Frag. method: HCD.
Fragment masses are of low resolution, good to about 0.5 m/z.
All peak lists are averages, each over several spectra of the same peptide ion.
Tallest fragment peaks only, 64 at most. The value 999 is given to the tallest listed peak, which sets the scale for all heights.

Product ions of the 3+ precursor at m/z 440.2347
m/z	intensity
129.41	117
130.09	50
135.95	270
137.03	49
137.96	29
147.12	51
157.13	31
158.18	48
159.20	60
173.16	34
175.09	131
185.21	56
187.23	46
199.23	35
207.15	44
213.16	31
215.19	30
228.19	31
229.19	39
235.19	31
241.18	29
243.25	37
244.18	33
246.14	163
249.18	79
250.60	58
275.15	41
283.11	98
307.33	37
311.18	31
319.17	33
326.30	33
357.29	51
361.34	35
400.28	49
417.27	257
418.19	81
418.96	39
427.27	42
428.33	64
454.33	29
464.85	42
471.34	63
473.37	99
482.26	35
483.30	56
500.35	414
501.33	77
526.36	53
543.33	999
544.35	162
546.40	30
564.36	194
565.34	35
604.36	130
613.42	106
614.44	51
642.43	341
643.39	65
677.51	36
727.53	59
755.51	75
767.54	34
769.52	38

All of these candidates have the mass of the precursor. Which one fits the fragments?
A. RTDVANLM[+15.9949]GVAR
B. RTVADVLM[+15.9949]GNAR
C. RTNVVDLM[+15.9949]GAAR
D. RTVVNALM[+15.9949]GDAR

Answer: B
Matched b and y ion counts: 8 for A, 12 for B, 8 for C and 9 for D.

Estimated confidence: 0.99
Peak identities:
157.13: y1-18
158.18: y1-17
175.09: y1
228.19: y2-18
229.19: y2-17
241.18: b2-17
246.14: y2
357.29: b3
417.27: y4
418.19: y4 iso1
428.33: b4
526.36: b5-17
543.33: b5
544.35: b5 iso1
564.36: y5
565.34: y5 iso1
642.43: b6
643.39: b6 iso1
755.51: b7